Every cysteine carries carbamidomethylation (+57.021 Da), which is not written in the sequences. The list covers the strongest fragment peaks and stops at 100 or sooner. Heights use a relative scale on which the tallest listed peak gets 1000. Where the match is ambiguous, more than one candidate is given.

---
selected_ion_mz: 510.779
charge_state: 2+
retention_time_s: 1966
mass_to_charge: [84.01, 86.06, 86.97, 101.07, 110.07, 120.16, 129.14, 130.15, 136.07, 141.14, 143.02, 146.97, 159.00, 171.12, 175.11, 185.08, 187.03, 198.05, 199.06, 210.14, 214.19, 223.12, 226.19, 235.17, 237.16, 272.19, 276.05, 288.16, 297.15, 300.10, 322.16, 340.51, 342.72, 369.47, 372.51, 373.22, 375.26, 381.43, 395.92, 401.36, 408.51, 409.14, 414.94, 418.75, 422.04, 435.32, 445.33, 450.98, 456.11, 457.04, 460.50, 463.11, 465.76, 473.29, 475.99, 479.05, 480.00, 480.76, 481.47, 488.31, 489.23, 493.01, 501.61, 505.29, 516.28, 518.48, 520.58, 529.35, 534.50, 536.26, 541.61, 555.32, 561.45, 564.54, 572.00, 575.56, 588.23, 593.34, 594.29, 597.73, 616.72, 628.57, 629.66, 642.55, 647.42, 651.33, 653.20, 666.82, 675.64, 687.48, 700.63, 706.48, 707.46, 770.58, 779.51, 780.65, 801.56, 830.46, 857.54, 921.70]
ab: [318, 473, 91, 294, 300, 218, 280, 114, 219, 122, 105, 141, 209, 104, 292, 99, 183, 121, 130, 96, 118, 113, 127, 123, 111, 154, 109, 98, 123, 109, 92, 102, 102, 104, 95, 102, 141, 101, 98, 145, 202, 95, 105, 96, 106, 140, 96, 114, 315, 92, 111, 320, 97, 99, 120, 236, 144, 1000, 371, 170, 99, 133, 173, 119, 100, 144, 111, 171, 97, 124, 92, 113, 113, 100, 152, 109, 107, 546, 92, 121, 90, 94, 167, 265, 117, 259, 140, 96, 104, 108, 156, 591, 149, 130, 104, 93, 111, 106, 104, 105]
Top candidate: VSQLGTM[Oxidation]LR
Estimated probability: 99%
Modified residues: oxidation on M7
Formula: C42H77N13O14S
Share of listed intensity explained: 19%
Bonds covered: 7 of 8
Source protein: Calmodulin (TGME49_226040, A0A125YWI5)
Position in protein: 25-33
Observed mass: 1019.543 Da
Order not shown by the fragments: V1-S2
Marked peaks: y1+ at 175.11, y2+ at 288.16, y3+ at 435.32, y4+ at 536.26, y5+ at 593.34, y6+ at 706.48, b2+ at 187.03, a2+ at 159.00, b3-H2O+ or y5++ at 297.15, imm L/I at 86.06, y5+ isotope at 594.29, y6+ isotope at 707.46

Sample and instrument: The origin of the sample is Toxoplasma gondii. Digestion: trypsin. Instrument: Orbitrap Eclipse. Fragment m/z values are accurate only to about 0.5.